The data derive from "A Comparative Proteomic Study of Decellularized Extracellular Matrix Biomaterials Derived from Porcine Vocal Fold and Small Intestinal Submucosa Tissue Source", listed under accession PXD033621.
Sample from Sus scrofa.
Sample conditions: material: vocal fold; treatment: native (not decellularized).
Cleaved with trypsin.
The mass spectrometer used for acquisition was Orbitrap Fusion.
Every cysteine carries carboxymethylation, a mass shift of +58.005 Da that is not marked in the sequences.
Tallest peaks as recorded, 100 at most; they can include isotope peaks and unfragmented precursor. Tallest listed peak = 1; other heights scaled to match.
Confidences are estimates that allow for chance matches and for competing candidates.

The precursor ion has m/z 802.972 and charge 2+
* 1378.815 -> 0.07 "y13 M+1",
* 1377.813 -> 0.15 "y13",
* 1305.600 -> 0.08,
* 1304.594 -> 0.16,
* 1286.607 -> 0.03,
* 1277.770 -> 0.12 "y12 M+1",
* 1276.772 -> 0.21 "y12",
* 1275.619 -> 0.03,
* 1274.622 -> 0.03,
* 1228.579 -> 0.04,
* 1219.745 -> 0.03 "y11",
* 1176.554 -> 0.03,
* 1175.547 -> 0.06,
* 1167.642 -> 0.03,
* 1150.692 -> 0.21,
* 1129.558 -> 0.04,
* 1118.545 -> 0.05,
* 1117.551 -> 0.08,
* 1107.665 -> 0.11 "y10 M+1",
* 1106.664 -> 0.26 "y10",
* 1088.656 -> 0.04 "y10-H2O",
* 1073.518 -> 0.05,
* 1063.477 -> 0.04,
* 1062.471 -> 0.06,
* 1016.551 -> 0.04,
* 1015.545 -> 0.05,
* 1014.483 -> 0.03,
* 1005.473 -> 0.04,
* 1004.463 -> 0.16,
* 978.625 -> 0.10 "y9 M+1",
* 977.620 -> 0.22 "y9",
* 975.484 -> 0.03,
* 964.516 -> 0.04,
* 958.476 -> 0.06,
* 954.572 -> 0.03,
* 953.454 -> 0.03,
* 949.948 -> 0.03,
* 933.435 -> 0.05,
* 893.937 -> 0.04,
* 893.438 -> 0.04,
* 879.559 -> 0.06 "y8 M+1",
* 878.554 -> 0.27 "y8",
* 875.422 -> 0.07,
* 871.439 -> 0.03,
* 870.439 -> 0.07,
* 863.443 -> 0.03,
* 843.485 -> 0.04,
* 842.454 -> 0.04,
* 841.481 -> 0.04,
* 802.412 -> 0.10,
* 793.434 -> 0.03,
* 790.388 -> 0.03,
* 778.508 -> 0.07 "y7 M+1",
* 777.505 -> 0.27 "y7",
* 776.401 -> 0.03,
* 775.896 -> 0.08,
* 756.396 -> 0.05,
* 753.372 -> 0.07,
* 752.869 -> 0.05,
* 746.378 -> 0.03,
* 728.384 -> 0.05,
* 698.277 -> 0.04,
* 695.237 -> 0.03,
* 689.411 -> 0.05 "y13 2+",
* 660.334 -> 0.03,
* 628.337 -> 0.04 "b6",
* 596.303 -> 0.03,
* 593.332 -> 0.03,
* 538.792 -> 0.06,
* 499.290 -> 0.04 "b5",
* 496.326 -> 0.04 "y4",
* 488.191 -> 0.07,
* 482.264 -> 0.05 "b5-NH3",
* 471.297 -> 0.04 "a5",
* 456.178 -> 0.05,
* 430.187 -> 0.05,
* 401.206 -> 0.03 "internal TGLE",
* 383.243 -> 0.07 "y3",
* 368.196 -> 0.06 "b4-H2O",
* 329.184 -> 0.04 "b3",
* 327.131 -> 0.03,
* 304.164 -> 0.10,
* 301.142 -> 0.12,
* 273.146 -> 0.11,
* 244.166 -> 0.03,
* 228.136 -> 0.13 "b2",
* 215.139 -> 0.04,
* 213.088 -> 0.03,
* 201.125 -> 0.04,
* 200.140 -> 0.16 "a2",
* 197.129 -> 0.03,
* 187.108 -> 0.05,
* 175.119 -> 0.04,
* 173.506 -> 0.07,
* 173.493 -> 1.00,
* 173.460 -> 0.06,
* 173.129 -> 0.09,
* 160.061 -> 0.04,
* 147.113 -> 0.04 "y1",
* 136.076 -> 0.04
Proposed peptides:
1. NLTGLEVTPALLHVK 99%
Molecular formula: C73H125N19O21
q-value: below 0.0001
Neutral mass: 1603.929 Da